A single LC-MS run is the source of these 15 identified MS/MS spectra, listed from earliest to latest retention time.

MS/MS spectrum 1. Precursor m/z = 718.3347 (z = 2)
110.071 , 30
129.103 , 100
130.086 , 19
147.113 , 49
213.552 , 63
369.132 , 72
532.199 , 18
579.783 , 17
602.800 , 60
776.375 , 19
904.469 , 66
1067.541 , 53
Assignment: C(cam)AHYKAESENVK, fairly confident
Precursor mass error: -0.9 ppm; Intensity explained: 86%; From protein: Uncharacterized protein (DPMN_035792, A0A9D4MBB1); Residues the ladder does not order: C1-A2, A6-V11
Peaks accounted for:
110.071: imm. H
129.103: y1-H2O
130.086: y1-NH3
147.113: y1
369.132: b3
532.199: b4
602.800: y10(2+)
776.375: y7
904.469: y8
1067.541: y9

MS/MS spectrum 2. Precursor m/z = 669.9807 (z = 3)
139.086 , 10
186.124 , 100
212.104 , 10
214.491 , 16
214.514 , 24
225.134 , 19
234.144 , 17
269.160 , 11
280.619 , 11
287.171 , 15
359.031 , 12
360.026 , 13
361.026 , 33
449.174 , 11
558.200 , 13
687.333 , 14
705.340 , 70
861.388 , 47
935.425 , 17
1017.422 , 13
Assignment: GKTPGGAC(cam)DTKTEPGTSESK, fairly confident
Precursor mass error: -0.6 ppm; Intensity explained: 66%; Residues the ladder does not order: G1-K2, P4-K11, T12-E13, P14-E18, S19-K20
Peaks accounted for:
186.124: b2
212.104: internal PGG
234.144: y2
269.160: b3-H2O
287.171: b3
558.200: internal PGGAC(cam)D
687.333: y7-H2O
705.340: y7
861.388: y17(2+)
935.425: y9

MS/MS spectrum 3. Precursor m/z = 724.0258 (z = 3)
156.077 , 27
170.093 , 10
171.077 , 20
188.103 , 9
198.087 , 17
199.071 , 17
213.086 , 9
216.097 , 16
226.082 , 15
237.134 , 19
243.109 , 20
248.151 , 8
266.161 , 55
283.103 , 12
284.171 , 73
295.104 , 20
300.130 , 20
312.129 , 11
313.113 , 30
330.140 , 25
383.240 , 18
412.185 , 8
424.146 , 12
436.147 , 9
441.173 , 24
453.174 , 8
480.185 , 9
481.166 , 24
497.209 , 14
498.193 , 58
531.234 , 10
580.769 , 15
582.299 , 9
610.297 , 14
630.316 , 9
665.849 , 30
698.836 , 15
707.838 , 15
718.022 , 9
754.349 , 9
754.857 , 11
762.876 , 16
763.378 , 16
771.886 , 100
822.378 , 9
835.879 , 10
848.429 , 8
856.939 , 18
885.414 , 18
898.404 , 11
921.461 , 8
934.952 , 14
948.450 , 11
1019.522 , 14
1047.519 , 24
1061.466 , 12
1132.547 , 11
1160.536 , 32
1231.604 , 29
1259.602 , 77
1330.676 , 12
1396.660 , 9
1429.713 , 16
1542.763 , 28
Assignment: QSNQGIPDAQTNRDYVVHK, fairly confident
Precursor mass error: -0.3 ppm; Intensity explained: 60%; From protein: Vinculin (DPMN_012852, A0A9D4N7T8); Residues the ladder does not order: Q1-S2, G5-I6, P7-D8, A9-V16, H18-K19
Peaks accounted for:
188.103: a2
198.087: b2-H2O
199.071: b2-NH3
213.086: internal PD
216.097: b2
237.134: internal VH
243.109: internal NQ
266.161: y2-H2O
284.171: y2
300.130: internal NQG
312.129: b3-H2O
313.113: b3-NH3
330.140: b3
383.240: y3
412.185: internal PDAQ
441.173: b4-NH3
497.209: b5-H2O
498.193: b5-NH3
610.297: b6-H2O
665.849: y11(2+)
718.022: precursor-H2O(3+)
754.349: b14-H2O(2+)
762.876: y13-H2O(2+)
763.378: y13-NH3(2+)
771.886: y13(2+)
822.378: b8-H2O
835.879: b15-H2O(2+)
848.429: y15-NH3(2+)
856.939: y15(2+)
885.414: b16-H2O(2+)
934.952: b17-H2O(2+)
1330.676: y11
1542.763: y13

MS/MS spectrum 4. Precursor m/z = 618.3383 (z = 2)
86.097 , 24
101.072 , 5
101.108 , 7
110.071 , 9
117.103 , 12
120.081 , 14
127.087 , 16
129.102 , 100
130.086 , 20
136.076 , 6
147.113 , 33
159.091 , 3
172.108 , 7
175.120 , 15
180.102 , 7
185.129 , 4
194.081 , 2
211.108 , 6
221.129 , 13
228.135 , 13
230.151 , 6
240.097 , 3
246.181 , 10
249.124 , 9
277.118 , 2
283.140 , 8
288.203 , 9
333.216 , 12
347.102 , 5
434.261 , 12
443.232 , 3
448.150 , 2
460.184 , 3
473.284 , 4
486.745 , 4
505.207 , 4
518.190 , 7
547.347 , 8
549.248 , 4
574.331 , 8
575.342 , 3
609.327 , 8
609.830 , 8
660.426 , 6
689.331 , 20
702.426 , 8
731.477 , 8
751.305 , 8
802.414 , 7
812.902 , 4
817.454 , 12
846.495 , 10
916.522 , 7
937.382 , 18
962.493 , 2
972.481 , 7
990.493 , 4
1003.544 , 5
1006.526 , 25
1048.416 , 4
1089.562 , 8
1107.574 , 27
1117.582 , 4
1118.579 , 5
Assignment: KTC(cam)DALLTSVK, confident
Precursor mass error: +2.4 ppm; Intensity explained: 59%; From protein: proton-translocating NAD(P)(+) transhydrogenase (DPMN_022561, A0A9D4SBT4); Residues the ladder does not order: none
Peaks accounted for:
86.097: imm. L/I
101.108: a1
129.102: y1-H2O
130.086: y1-NH3
147.113: y1
185.129: internal AL
230.151: b2
246.181: y2
333.216: y3
347.102: internal C(cam)DA
434.261: y4
443.232: b8-H2O(2+)
448.150: internal TC(cam)DA
460.184: internal C(cam)DAL
486.745: b9-H2O(2+)
505.207: b4
547.347: y5
609.327: precursor-H2O(2+)
609.830: precursor-NH3(2+)
660.426: y6
689.331: b6
802.414: b7
846.495: y8
962.493: a9
972.481: b9-H2O
990.493: b9
1006.526: y9
1089.562: b10
1107.574: y10

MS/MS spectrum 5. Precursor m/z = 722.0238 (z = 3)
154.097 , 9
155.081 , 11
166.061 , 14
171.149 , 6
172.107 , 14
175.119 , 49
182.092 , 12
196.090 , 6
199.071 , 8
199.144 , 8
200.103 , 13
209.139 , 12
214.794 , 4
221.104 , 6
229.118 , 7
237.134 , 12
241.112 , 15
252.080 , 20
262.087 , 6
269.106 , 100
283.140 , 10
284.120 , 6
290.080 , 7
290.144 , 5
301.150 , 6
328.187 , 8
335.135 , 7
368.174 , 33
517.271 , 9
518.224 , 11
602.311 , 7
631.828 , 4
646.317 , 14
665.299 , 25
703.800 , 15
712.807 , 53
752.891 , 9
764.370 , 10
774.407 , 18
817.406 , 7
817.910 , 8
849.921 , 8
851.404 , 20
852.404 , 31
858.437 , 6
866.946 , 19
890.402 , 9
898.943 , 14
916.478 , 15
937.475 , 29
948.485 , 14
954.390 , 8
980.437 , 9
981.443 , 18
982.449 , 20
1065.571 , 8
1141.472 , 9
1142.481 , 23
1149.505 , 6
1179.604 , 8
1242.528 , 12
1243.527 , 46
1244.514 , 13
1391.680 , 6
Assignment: MHVVEIEM(ox)NKYKENLDR, confident
Precursor mass error: +2.0 ppm; Intensity explained: 38%; From protein: Myosin motor domain-containing protein (DPMN_026642, A0A9D4RDQ0); Residues the ladder does not order: M1-H2, V4-M8, N14-L15
Peaks accounted for:
175.119: y1
241.112: a2
269.106: b2
290.144: y2
328.187: internal VVE
368.174: b3
517.271: y4
646.317: y5
774.407: y6
866.946: y14-CH4SO(2+)
898.943: y14(2+)
916.478: y15-CH4SO(2+)
937.475: y7
948.485: y15(2+)
1065.571: y8
1179.604: y9
1391.680: y11-CH4SO
Probably co-isolated: QATC(cam)ESVFNNDR, charge 2, m/z 720.81; its peaks: b2 200.103, b3 301.150, y5 665.299, y6 764.370, y7 851.404, y8 980.437

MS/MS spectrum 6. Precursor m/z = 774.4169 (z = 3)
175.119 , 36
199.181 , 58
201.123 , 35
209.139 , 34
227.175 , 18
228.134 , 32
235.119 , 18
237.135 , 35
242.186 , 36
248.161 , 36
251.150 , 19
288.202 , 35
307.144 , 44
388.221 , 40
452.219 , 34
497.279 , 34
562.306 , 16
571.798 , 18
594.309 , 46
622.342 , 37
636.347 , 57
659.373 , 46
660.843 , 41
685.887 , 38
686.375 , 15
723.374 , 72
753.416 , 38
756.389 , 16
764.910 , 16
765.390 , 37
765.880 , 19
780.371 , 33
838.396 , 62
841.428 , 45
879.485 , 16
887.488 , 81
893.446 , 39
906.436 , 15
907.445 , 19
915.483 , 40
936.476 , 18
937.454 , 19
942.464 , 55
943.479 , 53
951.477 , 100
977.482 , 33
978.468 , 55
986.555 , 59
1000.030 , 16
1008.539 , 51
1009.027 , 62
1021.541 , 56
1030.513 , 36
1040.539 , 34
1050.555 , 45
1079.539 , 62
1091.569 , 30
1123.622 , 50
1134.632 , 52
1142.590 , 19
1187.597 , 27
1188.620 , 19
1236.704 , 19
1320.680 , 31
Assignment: IKADKDNHVLHVIDTGIGM(ox)TK, fairly confident
Precursor mass error: +3.4 ppm; Intensity explained: 44%; From protein: Histidine kinase/HSP90-like ATPase domain-containing protein (DPMN_005153, A0A9D4MS56); Residues the ladder does not order: I1-K2, A3-V9, T15-I17, G18-M19, T20-K21
Peaks accounted for:
228.134: internal GIG
242.186: b2
248.161: y2
388.221: y4-CH4SO
452.219: y4
562.306: y11-CH4SO(2+)
594.309: y11(2+)
636.347: b11(2+)
659.373: y7-CH4SO
685.887: b12(2+)
723.374: y7
838.396: y8
887.488: y9-CH4SO
951.477: y9
986.555: y10-CH4SO
1021.541: b9
1040.539: y19(2+)
1050.555: y10
1079.539: b20-NH3(2+)
1134.632: b10
1187.597: y11
1236.704: y12-CH4SO

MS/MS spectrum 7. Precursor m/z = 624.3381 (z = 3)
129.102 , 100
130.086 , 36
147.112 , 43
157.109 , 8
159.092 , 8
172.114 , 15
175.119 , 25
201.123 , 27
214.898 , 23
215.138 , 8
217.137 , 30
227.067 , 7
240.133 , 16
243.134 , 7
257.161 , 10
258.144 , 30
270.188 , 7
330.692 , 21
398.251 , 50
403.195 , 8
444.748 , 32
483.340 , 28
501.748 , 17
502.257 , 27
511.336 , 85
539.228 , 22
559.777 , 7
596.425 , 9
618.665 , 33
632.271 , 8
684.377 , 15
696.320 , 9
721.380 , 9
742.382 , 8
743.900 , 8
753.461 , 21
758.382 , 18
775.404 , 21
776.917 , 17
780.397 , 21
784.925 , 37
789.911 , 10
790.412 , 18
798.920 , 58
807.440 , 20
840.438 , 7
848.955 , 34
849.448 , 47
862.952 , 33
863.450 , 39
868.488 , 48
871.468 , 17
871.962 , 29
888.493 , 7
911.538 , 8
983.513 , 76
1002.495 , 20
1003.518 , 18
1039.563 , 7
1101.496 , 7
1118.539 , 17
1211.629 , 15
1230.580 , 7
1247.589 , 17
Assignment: RIQLLEDDLDRTQQK, confident
Precursor mass error: +0.9 ppm; Intensity explained: 71%; From protein: Tropomyosin (DPMN_114642, A0A9D4QRY0); Residues the ladder does not order: R1-I2, T12-Q13
Peaks accounted for:
129.102: y1-H2O
130.086: y1-NH3
147.112: y1
215.138: internal LE-CO
243.134: internal LE
257.161: y2-H2O
258.144: y2-NH3
270.188: b2
330.692: y5(2+)
398.251: b3
444.748: y7(2+)
483.340: a4
502.257: y8(2+)
511.336: b4
559.777: y9(2+)
618.665: precursor-NH3(3+)
684.377: b11(2+)
753.461: b6
758.382: y6-NH3
775.404: y6
789.911: b13-H2O(2+)
790.412: b13-NH3(2+)
798.920: b13(2+)
848.955: y14-H2O(2+)
849.448: y14-NH3(2+)
862.952: b14(2+)
863.450: b14(2+) 13C
868.488: b7
871.468: y7-NH3
888.493: y7
983.513: b8
1003.518: y8
1118.539: y9
1211.629: b10
1247.589: y10

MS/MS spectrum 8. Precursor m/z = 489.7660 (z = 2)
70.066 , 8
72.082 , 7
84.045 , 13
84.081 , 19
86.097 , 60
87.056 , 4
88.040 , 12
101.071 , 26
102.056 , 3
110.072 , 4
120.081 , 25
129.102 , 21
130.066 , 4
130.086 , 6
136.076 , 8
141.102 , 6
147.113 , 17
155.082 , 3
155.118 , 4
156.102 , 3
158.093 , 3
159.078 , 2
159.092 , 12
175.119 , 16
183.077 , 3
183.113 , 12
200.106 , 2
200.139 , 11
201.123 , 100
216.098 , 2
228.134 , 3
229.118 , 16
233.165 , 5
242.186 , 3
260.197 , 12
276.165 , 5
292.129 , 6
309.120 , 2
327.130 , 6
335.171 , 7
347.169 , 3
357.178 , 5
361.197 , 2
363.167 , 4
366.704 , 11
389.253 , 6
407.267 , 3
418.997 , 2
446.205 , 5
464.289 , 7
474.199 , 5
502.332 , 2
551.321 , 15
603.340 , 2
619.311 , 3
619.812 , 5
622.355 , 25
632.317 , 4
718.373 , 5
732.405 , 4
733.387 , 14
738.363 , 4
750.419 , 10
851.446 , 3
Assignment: DLQASGFLK, confident
Precursor mass error: -0.8 ppm; Intensity explained: 70%; From protein: dynamin GTPase (DPMN_149681, A0A9D4J4X5); Residues the ladder does not order: D1-L2
Peaks accounted for:
84.045: imm. Q-NH3
84.081: imm. K-NH3
86.097: imm. L/I
88.040: a1
101.071: imm. Q
120.081: imm. F
129.102: y1-H2O
130.086: y1-NH3
147.113: y1
159.078: internal AS
200.106: internal QA
201.123: a2
216.098: internal ASG
229.118: b2
242.186: y2-H2O
260.197: y2
276.165: y5(2+)
292.129: internal SGF
357.178: b3
363.167: internal ASGF
366.704: y7-H2O(2+)
407.267: y3
464.289: y4
551.321: y5
622.355: y6
732.405: y7-H2O
733.387: y7-NH3
750.419: y7

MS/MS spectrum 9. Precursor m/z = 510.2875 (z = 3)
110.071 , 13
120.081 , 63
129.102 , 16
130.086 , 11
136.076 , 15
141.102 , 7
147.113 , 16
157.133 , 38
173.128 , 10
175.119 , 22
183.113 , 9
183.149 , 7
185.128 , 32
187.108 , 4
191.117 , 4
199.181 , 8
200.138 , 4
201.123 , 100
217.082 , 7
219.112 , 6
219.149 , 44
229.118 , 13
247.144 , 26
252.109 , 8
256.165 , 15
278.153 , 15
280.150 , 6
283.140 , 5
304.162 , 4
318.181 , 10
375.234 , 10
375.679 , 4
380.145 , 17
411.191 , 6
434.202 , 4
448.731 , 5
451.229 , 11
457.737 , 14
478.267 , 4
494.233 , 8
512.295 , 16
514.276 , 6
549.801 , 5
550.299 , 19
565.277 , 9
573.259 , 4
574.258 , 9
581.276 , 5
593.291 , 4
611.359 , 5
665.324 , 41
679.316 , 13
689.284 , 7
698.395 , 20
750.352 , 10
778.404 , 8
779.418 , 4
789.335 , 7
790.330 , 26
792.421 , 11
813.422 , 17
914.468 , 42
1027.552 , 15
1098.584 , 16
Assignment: VFAIALTDSVHSLR, confident
Precursor mass error: -0.2 ppm; Intensity explained: 39%; From protein: Arb2 domain-containing protein (DPMN_110019, A0A9D4KBD3); Residues the ladder does not order: V1-F2, S12-L13
Peaks accounted for:
110.071: imm. H
120.081: imm. F
175.119: y1
219.149: a2
247.144: b2
256.165: internal AIA
318.181: b3
375.234: y3
448.731: y8-H2O(2+)
457.737: y8(2+)
512.295: y4
514.276: y9(2+)
549.801: y10(2+)
611.359: y5
698.395: y6
813.422: y7
914.468: y8
1027.552: y9
1098.584: y10

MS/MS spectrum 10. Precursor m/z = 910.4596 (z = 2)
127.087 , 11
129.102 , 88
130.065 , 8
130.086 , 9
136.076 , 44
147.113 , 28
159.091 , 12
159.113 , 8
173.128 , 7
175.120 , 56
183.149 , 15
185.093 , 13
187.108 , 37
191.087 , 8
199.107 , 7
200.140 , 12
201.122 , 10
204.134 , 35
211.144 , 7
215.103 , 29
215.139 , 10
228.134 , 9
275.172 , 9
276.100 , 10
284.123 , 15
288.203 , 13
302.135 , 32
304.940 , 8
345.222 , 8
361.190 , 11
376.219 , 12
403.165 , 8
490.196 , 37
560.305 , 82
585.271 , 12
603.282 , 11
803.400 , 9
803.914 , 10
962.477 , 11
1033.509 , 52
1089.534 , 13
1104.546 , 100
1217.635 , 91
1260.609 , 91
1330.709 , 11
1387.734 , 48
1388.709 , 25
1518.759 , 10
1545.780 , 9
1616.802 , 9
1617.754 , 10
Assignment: DVSMGIIAAMRDPSTAGK, confident
Precursor mass error: +4.3 ppm; Intensity explained: 72%; From protein: NADH dehydrogenase [ubiquinone] 1 alpha subcomplex subunit 9, mitochondrial (DPMN_015307, A0A9D4N7I3); Residues the ladder does not order: D1-V2, M10-D12, P13-S14
Peaks accounted for:
129.102: y1-H2O
130.086: y1-NH3
147.113: y1
185.093: internal PS
187.108: a2
204.134: y2
215.103: b2
275.172: y3
276.100: internal SMG
284.123: b3-H2O
302.135: b3
376.219: y4
490.196: b5
560.305: y6
585.271: b6-H2O
603.282: b6
803.400: y16(2+)
962.477: y9
1033.509: y10
1104.546: y11
1217.635: y12
1260.609: b12
1330.709: y13
1387.734: y14
1518.759: y15

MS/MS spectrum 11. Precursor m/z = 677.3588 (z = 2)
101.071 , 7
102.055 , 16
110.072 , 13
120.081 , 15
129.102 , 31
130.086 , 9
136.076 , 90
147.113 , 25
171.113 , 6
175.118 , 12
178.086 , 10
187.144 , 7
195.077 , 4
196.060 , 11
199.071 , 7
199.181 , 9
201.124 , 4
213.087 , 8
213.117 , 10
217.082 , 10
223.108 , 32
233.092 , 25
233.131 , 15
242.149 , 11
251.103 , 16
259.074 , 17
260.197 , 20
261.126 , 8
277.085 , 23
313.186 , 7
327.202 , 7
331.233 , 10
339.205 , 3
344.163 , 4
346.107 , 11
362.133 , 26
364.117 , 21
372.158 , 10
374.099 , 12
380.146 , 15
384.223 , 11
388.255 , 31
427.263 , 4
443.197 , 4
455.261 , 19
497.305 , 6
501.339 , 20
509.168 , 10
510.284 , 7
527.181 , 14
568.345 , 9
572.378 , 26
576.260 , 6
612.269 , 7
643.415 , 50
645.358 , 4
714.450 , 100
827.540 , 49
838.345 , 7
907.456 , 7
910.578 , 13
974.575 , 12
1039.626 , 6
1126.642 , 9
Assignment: YSEM(ox)IAAALGALK, confident
Precursor mass error: +1.5 ppm; Intensity explained: 77%; Residues the ladder does not order: Y1-S2
Peaks accounted for:
102.055: imm. E
129.102: y1-H2O
130.086: y1-NH3
136.076: imm. Y
147.113: y1
171.113: internal LG
199.071: internal SE-H2O
217.082: internal SE
223.108: a2
233.092: b2-H2O
233.131: internal M(ox)I-CO
242.149: internal ALG
251.103: b2
259.074: internal EM(ox)-H2O
260.197: y2
261.126: internal M(ox)I
277.085: internal EM(ox)
313.186: internal AALG
327.202: internal IAAA
331.233: y3
346.107: internal SEM(ox)-H2O
362.133: b3-H2O
364.117: internal SEM(ox)
380.146: b3
388.255: y4
501.339: y5
509.168: b4-H2O
527.181: b4
572.378: y6
643.415: y7
645.358: precursor-CH4SO(2+)
714.450: y8
827.540: y9
910.578: y10-CH4SO
974.575: y10
1126.642: y12-CH4SO

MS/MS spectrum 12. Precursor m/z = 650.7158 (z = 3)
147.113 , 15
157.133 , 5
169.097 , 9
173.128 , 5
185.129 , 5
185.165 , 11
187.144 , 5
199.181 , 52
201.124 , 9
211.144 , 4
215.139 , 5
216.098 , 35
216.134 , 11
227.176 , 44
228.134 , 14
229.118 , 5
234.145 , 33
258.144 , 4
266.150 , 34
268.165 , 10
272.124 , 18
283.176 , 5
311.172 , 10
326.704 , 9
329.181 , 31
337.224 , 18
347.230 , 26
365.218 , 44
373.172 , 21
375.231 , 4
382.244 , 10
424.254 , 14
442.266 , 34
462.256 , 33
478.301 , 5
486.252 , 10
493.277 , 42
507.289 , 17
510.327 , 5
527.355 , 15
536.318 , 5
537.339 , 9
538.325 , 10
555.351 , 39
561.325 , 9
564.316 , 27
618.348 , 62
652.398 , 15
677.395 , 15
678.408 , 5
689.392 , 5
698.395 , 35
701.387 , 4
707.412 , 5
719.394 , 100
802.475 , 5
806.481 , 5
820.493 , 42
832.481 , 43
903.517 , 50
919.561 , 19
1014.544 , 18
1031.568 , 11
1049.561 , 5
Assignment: LLSQLPPAVQALTGVDLSK, confident
Precursor mass error: +3.0 ppm; Intensity explained: 90%; From protein: Band 7 domain-containing protein (DPMN_008457, A0A9D4RZP2); Residues the ladder does not order: S3-Q4, P7-A8
Peaks accounted for:
147.113: y1
157.133: internal AL-CO
169.097: internal PA
173.128: internal LS-CO
185.129: internal AL
187.144: internal LT-CO
199.181: a2
201.124: internal LS
211.144: internal LP
215.139: internal LT
216.098: internal SQ
216.134: y2-H2O
227.176: b2
228.134: internal VQ
229.118: internal DL
234.145: y2
258.144: internal TGV
266.150: internal PPA
268.165: internal PAV
272.124: internal GVD
311.172: internal LSQ-H2O
329.181: internal LSQ
347.230: y3
365.218: internal PPAV
373.172: internal TGVD
424.254: b4-H2O
442.266: b4
462.256: y4
493.277: internal PPAVQ
507.289: y10-H2O(2+)
527.355: a5
537.339: b5-H2O
538.325: b5-NH3
555.351: b5
561.325: y5
564.316: internal PPAVQA
618.348: y6
652.398: b6
689.392: y14-H2O(2+)
698.395: y14(2+)
701.387: y7-H2O
719.394: y7
820.493: b8
832.481: y8
903.517: y9
919.561: b9
1014.544: y10-NH3
1031.568: y10

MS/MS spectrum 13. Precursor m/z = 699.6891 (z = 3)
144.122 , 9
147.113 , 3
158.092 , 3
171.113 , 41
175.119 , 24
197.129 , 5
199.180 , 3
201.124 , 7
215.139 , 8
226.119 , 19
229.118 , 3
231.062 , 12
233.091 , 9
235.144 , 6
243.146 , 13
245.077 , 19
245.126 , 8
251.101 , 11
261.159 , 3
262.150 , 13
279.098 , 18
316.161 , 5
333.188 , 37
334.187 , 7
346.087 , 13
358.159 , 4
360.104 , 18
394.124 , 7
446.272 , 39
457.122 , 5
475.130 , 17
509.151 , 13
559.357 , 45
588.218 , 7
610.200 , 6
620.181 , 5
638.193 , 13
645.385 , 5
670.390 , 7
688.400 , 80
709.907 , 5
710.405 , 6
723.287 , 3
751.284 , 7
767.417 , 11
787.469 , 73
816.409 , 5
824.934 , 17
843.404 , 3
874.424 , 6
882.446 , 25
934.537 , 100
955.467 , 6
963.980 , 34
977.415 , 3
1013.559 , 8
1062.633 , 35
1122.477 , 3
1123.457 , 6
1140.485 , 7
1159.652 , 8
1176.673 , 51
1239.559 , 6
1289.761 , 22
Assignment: AVYDDDELNKFVELLASR, confident
Precursor mass error: +1.4 ppm; Intensity explained: 84%; From protein: Exocyst complex component (DPMN_167093, A0A9D4IY01); Residues the ladder does not order: A1-V2
Peaks accounted for:
158.092: y1-NH3
171.113: b2
175.119: y1
201.124: internal VE-CO
229.118: internal VE
231.062: internal DD
243.146: internal NK
245.077: internal DE
245.126: y2-NH3
251.101: internal YD-CO
262.150: y2
279.098: internal YD
333.188: y3
346.087: internal DDD
358.159: internal DEL
360.104: internal DDE
394.124: internal YDD
446.272: y4
475.130: internal DDDE
509.151: internal YDDD
559.357: y5
645.385: y11(2+)
670.390: y6-H2O
688.400: y6
709.907: y12(2+)
710.405: y12(2+) 13C
767.417: y13(2+)
787.469: y7
824.934: y14(2+)
874.424: b15-NH3(2+)
882.446: y15(2+)
934.537: y8
955.467: y16-NH3(2+)
963.980: y16(2+)
1062.633: y9
1159.652: y10-NH3
1176.673: y10
1289.761: y11

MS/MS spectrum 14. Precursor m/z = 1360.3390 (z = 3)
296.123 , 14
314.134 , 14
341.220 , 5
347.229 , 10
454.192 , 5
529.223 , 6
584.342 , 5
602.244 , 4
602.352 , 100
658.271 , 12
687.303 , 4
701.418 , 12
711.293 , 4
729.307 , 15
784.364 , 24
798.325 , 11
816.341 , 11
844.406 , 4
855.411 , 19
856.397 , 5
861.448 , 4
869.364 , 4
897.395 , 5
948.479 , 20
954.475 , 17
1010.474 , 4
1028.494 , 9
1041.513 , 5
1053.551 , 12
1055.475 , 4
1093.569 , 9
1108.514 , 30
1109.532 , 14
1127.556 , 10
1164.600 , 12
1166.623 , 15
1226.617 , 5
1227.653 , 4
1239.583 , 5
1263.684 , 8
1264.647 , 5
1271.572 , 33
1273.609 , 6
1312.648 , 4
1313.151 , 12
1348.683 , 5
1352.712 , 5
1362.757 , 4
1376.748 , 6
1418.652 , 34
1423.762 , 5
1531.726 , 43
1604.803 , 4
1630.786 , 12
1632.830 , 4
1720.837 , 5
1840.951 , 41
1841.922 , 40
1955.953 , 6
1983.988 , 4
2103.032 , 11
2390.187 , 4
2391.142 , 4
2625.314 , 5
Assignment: GTPSESQEASVLVVAPHSSIFDPLVLFYC(cam)SC(cam)VPSAISK, fairly confident
Precursor mass error: -2.8 ppm; Intensity explained: 60%; From protein: EF-hand domain-containing protein (DPMN_179722, A0A9D4IML2); Residues the ladder does not order: G1-Q7, A9-A15, P16-H17, S18-I20, P23-L24, P33-A35, I36-K38
Peaks accounted for:
296.123: internal PSE-H2O
314.134: internal PSE
347.229: y3
454.192: b5-H2O
529.223: internal PSESQ
584.342: y6-H2O
602.352: y6
658.271: internal PSESQE
687.303: b7
701.418: y7
798.325: b8-H2O
816.341: b8
861.448: y8
869.364: b9-H2O
948.479: y9
1055.475: b11-H2O
1108.514: y10
1271.572: y11
1312.648: y23(2+)
1313.151: y23(2+) 13C
1418.652: y12
1531.726: y13
1630.786: y14
1840.951: y16
1955.953: y17
2103.032: y18
2390.187: y21

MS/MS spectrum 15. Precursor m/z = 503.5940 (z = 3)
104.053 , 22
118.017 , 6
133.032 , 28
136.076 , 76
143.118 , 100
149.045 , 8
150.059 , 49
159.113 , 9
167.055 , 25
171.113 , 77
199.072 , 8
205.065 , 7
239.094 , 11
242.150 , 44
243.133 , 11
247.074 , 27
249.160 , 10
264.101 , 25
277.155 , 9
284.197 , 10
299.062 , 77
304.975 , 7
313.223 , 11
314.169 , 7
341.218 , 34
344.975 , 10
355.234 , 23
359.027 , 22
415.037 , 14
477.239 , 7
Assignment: AVAVIAEYLESVNM, fairly confident
Precursor mass error: +0.6 ppm; Intensity explained: 69%; From protein: Profilin (DPMN_048050, A0A9D4I3M4); Residues the ladder does not order: A1-V2, I5-V12
Peaks accounted for:
104.053: imm. M
136.076: imm. Y
143.118: a2
150.059: y1
171.113: b2
242.150: b3
243.133: internal LE
247.074: y2-NH3
249.160: internal YL-CO
264.101: y2
277.155: internal YL
284.197: internal AVI
313.223: a4
314.169: internal IAE
341.218: b4
355.234: internal AVIA

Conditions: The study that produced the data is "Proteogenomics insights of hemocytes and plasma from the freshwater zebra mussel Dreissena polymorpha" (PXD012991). Sample species: Dreissena polymorpha. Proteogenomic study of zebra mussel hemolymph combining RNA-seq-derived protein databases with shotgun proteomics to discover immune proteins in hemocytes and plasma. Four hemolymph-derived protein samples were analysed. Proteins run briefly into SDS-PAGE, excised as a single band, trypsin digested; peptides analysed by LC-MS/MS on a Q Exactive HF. Digestion enzyme: trypsin.